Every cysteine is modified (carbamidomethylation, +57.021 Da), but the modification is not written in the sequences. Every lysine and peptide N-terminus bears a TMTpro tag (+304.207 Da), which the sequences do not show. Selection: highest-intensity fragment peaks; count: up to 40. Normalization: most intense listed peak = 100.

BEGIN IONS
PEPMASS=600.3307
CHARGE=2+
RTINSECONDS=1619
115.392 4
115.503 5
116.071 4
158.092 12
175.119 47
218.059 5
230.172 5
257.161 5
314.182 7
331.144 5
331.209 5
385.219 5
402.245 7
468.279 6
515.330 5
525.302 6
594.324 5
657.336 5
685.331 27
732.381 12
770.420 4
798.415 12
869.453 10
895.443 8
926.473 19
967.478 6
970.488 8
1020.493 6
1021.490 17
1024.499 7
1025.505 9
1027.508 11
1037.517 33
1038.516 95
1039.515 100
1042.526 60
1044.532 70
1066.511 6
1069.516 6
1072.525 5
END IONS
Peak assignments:
mz,ion
175.119,y1 +R
331.209,y3 +GV
402.245,y4 +A
515.330,y5 +L
732.381,y7 +GC
468.279,b1 +Y
525.302,b2 +G
685.331,b3 +C
798.415,b4 +L
869.453,b5 +A
926.473,b6 +G
158.092,y1-NH3
257.161,y2-NH3
314.182,y3-NH3
385.219,y4-NH3
657.336,a3
770.420,a4
331.144,GCL internal
ID: YGCLAGVR
Conf.: 99%
Modified residues: only the fixed ones
Molecular formula: C46[13C]7H87N13[15N]2O14S
Calculated monoisotopic mass: 1198.6453 Da
Mass error: +1.3 ppm
Matched intensity: 30%
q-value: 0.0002
Organism: Homo sapiens

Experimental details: Sample organism: Homo sapiens. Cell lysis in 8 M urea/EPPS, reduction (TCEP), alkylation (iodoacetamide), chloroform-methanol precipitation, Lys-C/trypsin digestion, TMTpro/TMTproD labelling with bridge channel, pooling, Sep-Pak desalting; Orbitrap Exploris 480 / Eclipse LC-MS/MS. Conditions of this sample: material: cells. The enzyme used for digestion was trypsin. Fragmentation: HCD.